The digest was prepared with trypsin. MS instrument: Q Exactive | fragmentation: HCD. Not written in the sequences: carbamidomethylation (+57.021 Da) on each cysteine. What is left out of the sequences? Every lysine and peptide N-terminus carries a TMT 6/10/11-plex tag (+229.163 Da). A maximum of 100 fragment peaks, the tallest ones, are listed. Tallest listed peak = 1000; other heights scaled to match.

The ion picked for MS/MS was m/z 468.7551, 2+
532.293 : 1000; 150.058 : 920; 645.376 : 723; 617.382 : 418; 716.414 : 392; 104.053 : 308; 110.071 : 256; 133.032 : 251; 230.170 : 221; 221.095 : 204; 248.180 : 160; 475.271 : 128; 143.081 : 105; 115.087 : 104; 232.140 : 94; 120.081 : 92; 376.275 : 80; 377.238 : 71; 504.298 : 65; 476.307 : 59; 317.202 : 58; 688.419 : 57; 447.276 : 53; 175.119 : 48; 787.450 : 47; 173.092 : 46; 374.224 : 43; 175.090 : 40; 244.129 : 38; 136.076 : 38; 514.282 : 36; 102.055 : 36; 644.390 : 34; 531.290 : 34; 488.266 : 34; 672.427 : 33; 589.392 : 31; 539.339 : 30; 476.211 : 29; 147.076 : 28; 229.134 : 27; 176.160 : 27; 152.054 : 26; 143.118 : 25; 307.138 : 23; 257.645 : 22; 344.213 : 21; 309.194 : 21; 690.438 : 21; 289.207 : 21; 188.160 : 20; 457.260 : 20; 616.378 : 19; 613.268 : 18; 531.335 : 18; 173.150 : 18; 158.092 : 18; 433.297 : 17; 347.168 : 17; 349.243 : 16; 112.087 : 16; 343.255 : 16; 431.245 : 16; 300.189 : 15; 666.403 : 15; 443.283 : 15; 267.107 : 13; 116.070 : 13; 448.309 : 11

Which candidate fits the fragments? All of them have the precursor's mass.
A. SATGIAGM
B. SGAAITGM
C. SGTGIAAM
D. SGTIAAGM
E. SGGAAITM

The answer is C. Matched b and y ion counts: 3 for A, 4 for B, 9 for C, 5 for D and 5 for E.

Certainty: 0.99
Ion assignments:
* 104.053 = M immonium
* 115.087 = internal-AA-CO
* 143.081 = internal-AA
* 150.058 = y(1)
* 221.095 = y(2)
* 230.170 = tag ion
* 289.207 = a(1)
* 317.202 = b(1)
* 374.224 = b(2)
* 447.276 = a(3)
* 457.260 = b(3)-H2O
* 475.271 = b(3)
* 504.298 = a(4)
* 514.282 = b(4)-H2O
* 532.293 = b(4)
* 617.382 = a(5)
* 645.376 = b(5)
* 688.419 = a(6)
* 716.414 = b(6)
* 787.450 = b(7)